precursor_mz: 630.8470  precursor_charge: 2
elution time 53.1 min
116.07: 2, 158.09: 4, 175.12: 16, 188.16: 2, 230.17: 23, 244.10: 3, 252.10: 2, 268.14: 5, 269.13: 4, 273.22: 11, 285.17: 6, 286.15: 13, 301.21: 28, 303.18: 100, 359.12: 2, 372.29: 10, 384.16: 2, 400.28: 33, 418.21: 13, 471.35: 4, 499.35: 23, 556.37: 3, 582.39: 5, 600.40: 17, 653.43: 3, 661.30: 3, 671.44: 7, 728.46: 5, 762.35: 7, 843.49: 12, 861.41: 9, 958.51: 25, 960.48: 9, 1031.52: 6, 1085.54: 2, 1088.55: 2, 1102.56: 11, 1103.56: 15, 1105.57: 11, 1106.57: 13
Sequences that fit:
1. [TMT6plex]-AVVTAGDDQR (prob. 0.99)
Molecular formula: C49[13C]4H90N15[15N]O19
Monoisotopic mass: 1259.6673 Da
Precursor error: +9.7 ppm
Bonds covered: 9 of 9
Protein match: FAD:protein FMN transferase (Dhaf_1499, B8FP26)
Organism: Desulfitobacterium hafniense
Precursor neutral mass: 1259.679 Da
Stretches of unproven order: none
Fragment ions:
116.07: 2 = n/a, 158.09: 4 = y1-NH3, 175.12: 16 = y1, 188.16: 2 = n/a, 230.17: 23 = intact tag, 244.10: 3 = internal DQ, 252.10: 2 = n/a, 268.14: 5 = n/a, 269.13: 4 = n/a, 273.22: 11 = a1, 285.17: 6 = y2-H2O, 286.15: 13 = y2-NH3, 301.21: 28 = b1, 303.18: 100 = y2, 359.12: 2 = internal DDQ, 372.29: 10 = a2, 384.16: 2 = n/a, 400.28: 33 = b2, 418.21: 13 = y3, 471.35: 4 = a3, 499.35: 23 = b3, 556.37: 3 = n/a, 582.39: 5 = b4-H2O, 600.40: 17 = b4, 653.43: 3 = b5-H2O, 661.30: 3 = y6, 671.44: 7 = b5, 728.46: 5 = b6, 762.35: 7 = y7, 843.49: 12 = b7, 861.41: 9 = y8, 958.51: 25 = b8, 960.48: 9 = y9, 1031.52: 6 = n/a, 1085.54: 2 = n/a, 1088.55: 2 = n/a, 1102.56: 11 = n/a, 1103.56: 15 = n/a, 1105.57: 11 = n/a, 1106.57: 13 = n/a

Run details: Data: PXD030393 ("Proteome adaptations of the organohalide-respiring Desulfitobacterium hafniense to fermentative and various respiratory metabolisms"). The sample analysed here came from Desulfitobacterium hafniense DCB-2. Sample conditions: strain: DCB-2; material: cells; extract: OFF-Gel peptide fraction; fraction: 01. Proteins were proteolysed with trypsin. Fragmentation by HCD; spectra measured on Orbitrap Fusion Lumos.